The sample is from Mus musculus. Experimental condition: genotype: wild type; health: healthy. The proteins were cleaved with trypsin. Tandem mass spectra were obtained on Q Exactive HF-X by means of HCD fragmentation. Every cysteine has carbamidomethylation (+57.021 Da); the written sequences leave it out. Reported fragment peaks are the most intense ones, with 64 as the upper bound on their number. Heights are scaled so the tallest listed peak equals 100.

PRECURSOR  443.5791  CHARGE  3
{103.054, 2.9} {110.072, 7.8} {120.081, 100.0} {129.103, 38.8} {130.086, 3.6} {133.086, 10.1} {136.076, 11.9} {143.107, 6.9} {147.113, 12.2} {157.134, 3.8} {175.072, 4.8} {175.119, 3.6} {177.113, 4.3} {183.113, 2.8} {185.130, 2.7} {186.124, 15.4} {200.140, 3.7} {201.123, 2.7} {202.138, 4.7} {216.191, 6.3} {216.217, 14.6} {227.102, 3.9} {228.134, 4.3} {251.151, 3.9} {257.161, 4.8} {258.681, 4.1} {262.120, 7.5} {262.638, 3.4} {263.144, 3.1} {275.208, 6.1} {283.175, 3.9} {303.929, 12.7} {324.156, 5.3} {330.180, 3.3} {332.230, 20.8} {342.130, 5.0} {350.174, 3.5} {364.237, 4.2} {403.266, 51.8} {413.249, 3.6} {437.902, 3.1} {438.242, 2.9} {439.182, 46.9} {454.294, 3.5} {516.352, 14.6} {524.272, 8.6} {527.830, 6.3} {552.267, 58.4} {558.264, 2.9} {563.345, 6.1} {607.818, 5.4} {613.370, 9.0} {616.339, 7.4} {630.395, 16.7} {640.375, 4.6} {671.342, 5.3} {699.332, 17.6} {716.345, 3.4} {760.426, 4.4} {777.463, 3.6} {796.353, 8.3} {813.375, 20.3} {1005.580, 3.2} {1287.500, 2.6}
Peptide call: PPEDIFNLAGKK (confidence 99%)
Calculated mass: 1327.7136 Da
Share of listed intensity explained: 76%
Bond coverage: 10 of 11
Taxon: Mus musculus
Precursor neutral mass: 1327.715 Da
Termini: one end was not made by the enzyme
Peak labels: 120.08 is Imm-F; 129.10 is y1-H2O; 130.09 is y1-NH3; 147.11 is y1; 157.13 is internal-LA-CO; 185.13 is internal-LA; 186.12 is internal-GK; 200.14 is internal-NL-CO; 202.14 is y4++; 227.10 is internal-PE; 228.13 is internal-NL; 257.16 is internal-AGK; 258.68 is y5++; 262.12 is internal-FN; 275.21 is y2; 324.16 is b3; 332.23 is y3; 342.13 is internal-PED; 403.27 is y4; 437.90 is p-NH3+++; 439.18 is b4; 516.35 is y5; 524.27 is a5; 552.27 is b5; 613.37 is y6-NH3; 616.34 is y11++; 630.40 is y6; 671.34 is a6; 699.33 is b6; 777.46 is y7; 796.35 is b7-NH3; 813.38 is b7; 1005.58 is y9